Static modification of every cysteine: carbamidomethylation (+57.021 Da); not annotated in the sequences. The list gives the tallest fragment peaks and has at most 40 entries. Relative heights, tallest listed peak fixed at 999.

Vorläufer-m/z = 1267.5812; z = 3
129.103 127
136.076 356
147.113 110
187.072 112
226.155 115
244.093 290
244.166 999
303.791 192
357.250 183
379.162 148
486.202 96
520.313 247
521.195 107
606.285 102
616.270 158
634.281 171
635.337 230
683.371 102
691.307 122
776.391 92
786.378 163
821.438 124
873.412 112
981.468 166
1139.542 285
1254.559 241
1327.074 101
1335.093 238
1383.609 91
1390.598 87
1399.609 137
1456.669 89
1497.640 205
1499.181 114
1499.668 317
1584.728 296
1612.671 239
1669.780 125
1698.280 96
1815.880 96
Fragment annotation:
y1 147.113
y2 244.166
y3 357.250
y4 520.313
y5 635.337
y7 821.438
y8 981.468
y10 1139.542
y11 1254.559
y12 1383.609
y13 1497.640
y14 1612.671
y27^2+ 1499.181
b2 187.072
b3 244.093
b6 521.195
b7 634.281
b8 691.307
y1-H2O 129.103
y2-H2O 226.155
y25-NH3^2+ 1390.598
b7-H2O 616.270
b9-H2O 786.378
b10-H2O 873.412
a7 606.285
immonium Y 136.076
Hits: {"DAGYGGLGLSIEGPSKAEINCVDNEDGTCSVDYLPK": "very strong"}
Modified residues: only the fixed ones; Calculated monoisotopic mass: 3799.7193 Da; Precursor error: +0.6 ppm; Matched intensity: 71%; Cleavages seen: 18 of 35; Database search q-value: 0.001; Protein match: Filamin-A-like (LOC116305872, A0A6P8IWE9); Residues: 2362-2397; Observed mass: 3799.722 Da; Residues the ladder does not order: D1-A2, Y4-G6, S10-V22, G27-T28, S30-V31

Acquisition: Taxonomy: Actinia fragacea. Recorded for this sample: extract: SDT buffer protein extract, trypsin digest. The digestion used trypsin. Setup: Q Exactive HF, HCD.